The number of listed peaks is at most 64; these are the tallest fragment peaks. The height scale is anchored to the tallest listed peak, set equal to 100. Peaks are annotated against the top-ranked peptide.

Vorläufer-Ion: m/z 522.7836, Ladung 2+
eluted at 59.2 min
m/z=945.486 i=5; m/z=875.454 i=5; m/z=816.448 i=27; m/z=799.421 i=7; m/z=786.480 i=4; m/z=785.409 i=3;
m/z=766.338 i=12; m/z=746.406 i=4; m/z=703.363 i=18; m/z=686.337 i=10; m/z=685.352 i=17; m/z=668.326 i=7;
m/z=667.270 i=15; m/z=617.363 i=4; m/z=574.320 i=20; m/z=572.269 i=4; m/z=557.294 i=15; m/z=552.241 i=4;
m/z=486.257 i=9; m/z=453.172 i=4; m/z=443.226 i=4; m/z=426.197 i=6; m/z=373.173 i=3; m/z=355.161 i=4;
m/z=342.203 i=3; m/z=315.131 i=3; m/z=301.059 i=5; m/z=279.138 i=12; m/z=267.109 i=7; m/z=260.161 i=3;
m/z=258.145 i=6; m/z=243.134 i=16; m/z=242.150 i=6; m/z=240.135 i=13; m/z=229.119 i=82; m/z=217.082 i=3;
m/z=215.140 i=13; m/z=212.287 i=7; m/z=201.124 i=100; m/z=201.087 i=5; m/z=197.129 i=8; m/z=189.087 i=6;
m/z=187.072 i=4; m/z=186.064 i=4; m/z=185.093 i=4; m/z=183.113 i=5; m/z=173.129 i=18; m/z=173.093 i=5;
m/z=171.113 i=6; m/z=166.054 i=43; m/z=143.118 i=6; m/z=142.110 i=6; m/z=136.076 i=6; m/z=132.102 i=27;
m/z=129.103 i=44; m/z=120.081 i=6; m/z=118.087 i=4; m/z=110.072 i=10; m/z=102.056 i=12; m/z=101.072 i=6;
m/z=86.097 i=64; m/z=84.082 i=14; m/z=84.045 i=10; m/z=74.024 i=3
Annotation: imm E-H2O at 84.045; imm K-NH3 at 84.082; imm L/I at 86.097; imm Q at 101.072; imm E at 102.056; y(1) at 132.102; int DA at 187.072; a(2) at 201.124; b(2) at 229.119; int EK-H2O at 240.135; y(2)-H2O at 242.150; y(2)-NH3 at 243.134; int EK at 258.145; y(2) at 260.161; int DAQ at 315.131; b(3) at 342.203; int EKD-H2O at 355.161; int EKD at 373.173; int KDAQ at 443.226; int IEKD at 486.257; y(5)-NH3 at 557.294; y(5) at 574.320; y(6)-H2O at 685.352; y(6)-NH3 at 686.337; y(6) at 703.363; b(7) at 785.409; y(7)-NH3 at 799.421; y(7) at 816.448; y(8) at 945.486
Proposed peptide: VEIEKDAQL
Posterior probability: 99%
Modifications: none; Chemical formula: C45H77N11O17; Precursor mass error: +2.6 ppm; Explained intensity: 63%; Neutral mass: 1043.553 Da

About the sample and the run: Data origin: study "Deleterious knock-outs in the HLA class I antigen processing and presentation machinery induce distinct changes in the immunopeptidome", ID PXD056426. The specimen is from Homo sapiens. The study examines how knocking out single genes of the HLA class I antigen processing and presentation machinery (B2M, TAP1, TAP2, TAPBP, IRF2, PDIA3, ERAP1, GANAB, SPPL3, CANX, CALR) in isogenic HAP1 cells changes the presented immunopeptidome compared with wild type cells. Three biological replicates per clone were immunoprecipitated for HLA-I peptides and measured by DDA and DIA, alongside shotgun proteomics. Sample details: strain: HAP1; material: cultured cells; extract: HLA class I immunopeptides (W6/32 immunoprecipitation). The peptides went into the measurement without being digested by a protease. The instrument in this experiment was Q Exactive HF; ions were fragmented by HCD.